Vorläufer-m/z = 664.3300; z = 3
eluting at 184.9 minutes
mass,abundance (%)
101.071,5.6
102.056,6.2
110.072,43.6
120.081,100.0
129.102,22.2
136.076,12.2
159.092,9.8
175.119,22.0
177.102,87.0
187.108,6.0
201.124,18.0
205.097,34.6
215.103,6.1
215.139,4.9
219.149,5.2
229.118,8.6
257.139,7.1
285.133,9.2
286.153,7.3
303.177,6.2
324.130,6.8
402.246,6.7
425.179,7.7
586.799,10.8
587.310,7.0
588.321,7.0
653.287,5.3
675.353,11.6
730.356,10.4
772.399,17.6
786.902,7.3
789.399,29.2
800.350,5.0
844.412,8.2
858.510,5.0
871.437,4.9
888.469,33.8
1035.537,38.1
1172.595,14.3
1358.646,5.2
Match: GFVDITGEHFVNSWVQR (confidence 0.99)
Modified residues: none; Molecular formula: C91H131N25O26; Monoisotopic mass: 1989.9697 Da; Mass error: -0.8 ppm; Bond coverage: 14 of 16; Protein match: Baculoviral IAP repeat-containing protein 1 (NAIP, Q13075); Position in protein: 245-261; Organism: Homo sapiens; Measured neutral mass: 1989.968 Da; Residues whose order the peaks leave open: G1-F2, G7-E8
Ions assigned: 175.12 y1 | 303.18 y2 | 402.25 y3 | 588.32 y4 | 675.35 y5 | 789.40 y6 | 888.47 y7 | 1035.54 y8 | 1172.60 y9 | 586.80 y9++ | 1358.65 y11 | 730.36 y12++ | 786.90 y13++ | 844.41 y14++ | 205.10 b2 | 871.44 y7-NH3 | 286.15 b3-H2O | 177.10 a2 | 187.11 internal VD-CO | 201.12 internal DI-CO | 215.10 internal VD | 215.14 internal IT | 229.12 internal DI | 257.14 internal HF-CO | 285.13 internal HF | 324.13 internal GEH | 425.18 internal TGEH | 101.07 immonium Q | 102.06 immonium E | 110.07 immonium H | 120.08 immonium F | 159.09 immonium W

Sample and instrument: Sampled organism(s): Homo sapiens. Conditions of this sample: material: peripheral blood mononuclear cells; treatment: inflammatory stimulation; extract: cytoplasmic protein fraction; method: Q Exactive, shotgun LC-MS/MS. Proteins were cut into peptides with trypsin. Fragmentation was carried out by HCD.